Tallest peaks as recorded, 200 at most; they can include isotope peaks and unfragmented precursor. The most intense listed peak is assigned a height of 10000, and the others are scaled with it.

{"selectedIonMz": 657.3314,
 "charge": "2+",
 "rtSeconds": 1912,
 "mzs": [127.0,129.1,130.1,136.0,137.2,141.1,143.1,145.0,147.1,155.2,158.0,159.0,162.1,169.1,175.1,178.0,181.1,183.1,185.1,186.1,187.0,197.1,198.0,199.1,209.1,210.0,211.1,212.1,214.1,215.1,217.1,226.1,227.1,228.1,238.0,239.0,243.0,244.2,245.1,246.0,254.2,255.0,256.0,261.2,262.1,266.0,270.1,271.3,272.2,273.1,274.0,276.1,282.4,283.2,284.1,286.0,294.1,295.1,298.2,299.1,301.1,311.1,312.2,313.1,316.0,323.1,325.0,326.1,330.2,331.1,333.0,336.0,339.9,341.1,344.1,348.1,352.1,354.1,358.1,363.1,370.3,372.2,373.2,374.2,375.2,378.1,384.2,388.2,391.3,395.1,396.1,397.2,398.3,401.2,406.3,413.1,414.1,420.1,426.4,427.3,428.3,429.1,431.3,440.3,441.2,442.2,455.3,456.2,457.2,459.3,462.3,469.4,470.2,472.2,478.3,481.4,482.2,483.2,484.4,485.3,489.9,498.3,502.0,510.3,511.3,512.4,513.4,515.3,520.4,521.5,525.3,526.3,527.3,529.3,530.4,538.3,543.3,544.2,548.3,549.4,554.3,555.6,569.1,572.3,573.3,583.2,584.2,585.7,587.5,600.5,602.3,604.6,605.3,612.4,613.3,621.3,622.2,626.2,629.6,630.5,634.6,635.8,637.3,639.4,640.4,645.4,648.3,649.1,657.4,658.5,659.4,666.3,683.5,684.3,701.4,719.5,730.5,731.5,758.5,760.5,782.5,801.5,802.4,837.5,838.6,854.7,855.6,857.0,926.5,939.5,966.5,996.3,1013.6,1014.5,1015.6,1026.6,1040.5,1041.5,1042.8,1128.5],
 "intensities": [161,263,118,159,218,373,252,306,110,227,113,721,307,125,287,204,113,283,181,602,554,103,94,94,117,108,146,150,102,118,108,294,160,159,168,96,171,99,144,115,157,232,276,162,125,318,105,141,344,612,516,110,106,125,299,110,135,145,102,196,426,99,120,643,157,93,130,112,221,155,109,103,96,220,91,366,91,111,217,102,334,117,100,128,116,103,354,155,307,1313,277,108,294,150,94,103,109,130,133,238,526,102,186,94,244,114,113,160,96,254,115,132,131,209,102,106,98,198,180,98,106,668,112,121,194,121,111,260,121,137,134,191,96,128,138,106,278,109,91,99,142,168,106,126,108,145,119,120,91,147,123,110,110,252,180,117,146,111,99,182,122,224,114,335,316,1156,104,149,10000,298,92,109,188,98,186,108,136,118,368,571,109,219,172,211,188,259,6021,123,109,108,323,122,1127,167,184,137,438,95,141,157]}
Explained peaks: y1 +K[Label:13C(6)15N(2)] at 155.2, y2 +A at 226.1, y4 +AS at 384.2, y5 +N at 498.3, y6 +F at 645.4, y8 +PI at 855.6, y8(2+) at 428.3, y10 +GQ at 1040.5, b2 +DA at 187.0, b3 +S at 274.0, y9-NH3 at 966.5, b2-H2O at 169.1, b3-H2O at 256.0, b5-H2O at 441.2, a2 at 159.0, y10 13C at 1041.5
Possible identities: {"DASGQPIFNASAK[Label:13C(6)15N(2)]": 0.99}
Mods: a heavy SILAC label on K13
Chemical formula: C50[13C]6H88N14[15N]2O20
Mass error: -1.5 ppm
Matched intensity: 23%
Bonds covered: 8 of 12
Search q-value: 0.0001
From protein: NF-kappa-B-repressing factor (NKRF, O15226)
Protein's organism: Homo sapiens
Residues the ladder does not order: D1-A2, G4-Q5, P6-I7, A10-S11

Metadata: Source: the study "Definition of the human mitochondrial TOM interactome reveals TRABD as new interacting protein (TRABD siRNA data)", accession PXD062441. Taxon: Homo sapiens. Experimental condition: strain: HEK293 Flp-In T-REx; material: whole cell lysate; medium: SILAC DMEM high glucose with 10% dialyzed FBS; time: 72 h after siRNA transfection; silac mix: TRABD siRNA versus non-targeting siRNA. Protease used: trypsin. Mass spectrometer: Orbitrap Ascend. Fragmentation method: HCD. The fragment scans are low resolution (about ±0.5 m/z).